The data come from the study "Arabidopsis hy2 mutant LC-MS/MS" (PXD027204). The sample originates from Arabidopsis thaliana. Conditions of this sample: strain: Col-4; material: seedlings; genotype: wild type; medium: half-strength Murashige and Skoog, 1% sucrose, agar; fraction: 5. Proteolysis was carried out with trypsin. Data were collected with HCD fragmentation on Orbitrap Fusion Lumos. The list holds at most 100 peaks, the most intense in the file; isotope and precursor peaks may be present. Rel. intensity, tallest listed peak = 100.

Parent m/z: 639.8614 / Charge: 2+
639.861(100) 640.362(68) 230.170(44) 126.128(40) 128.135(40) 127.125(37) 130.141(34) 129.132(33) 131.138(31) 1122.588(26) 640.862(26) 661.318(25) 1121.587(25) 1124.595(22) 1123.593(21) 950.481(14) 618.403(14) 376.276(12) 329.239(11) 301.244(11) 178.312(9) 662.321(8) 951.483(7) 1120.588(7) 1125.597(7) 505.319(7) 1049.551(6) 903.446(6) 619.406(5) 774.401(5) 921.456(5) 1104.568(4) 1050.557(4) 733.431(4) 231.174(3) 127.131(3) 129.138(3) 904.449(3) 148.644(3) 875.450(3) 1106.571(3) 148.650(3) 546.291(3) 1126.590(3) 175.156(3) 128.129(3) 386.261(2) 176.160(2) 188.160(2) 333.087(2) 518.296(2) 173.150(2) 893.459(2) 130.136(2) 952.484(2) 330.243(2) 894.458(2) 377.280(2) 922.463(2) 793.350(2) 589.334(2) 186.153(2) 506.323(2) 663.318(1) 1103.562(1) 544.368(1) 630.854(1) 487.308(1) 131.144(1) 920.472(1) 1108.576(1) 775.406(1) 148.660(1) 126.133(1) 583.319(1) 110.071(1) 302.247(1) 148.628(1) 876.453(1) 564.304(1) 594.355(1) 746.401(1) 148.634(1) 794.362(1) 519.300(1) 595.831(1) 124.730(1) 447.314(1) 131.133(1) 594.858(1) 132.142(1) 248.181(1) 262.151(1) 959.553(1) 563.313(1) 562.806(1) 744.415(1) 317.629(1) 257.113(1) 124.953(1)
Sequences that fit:
  (tmt)-VGC(cam)DIEK(tmt), probability 99%
Mods: a TMT 6/10/11-plex tag on the N-terminus, carbamidomethylation on C3 and a TMT 6/10/11-plex tag on K7 | Error: +2.1 ppm | Intensity explained: 77% | Backbone bonds with an ion: 6 of 6 | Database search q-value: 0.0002 | Protein match: Molybdopterin biosynthesis protein CNX1 (CNX1, Q39054) | Position in protein: 152-158 | Taxon: Arabidopsis thaliana | Observed mass: 1277.708 Da
Peak annotations: 639.861: p(2+), 640.362: p(2+) 13C, 230.170: intact tag, 126.128: reporter, 128.135: reporter, 127.125: reporter, 130.141: reporter, 129.132: reporter, 131.138: reporter, 640.862: p(2+) 13C2, 661.318: b4, 950.481: y6, 618.403: y3, 376.276: y1, 329.239: b1, 301.244: a1, 662.321: b4 13C, 951.483: y6 13C, 505.319: y2, 903.446: b6, 619.406: y3 13C, 774.401: b5, 733.431: y4, 231.174: intact tag 13C, 127.131: reporter, 129.138: reporter, 904.449: b6 13C, 875.450: y5-H2O, 546.291: b3, 128.129: reporter, 386.261: b2, 333.087: internal GC(cam)D, 518.296: a3, 893.459: y5, 130.136: reporter, 952.484: y6 13C2, 330.243: b1 13C, 894.458: y5 13C, 377.280: y1 13C, 506.323: y2 13C, 630.854: p-H2O(2+), 487.308: y2-H2O, 131.144: reporter, 775.406: b5 13C, 126.133: reporter, 302.247: a1 13C, 876.453: y5-H2O 13C, 519.300: a3 13C, 131.133: reporter, 132.142: reporter 13C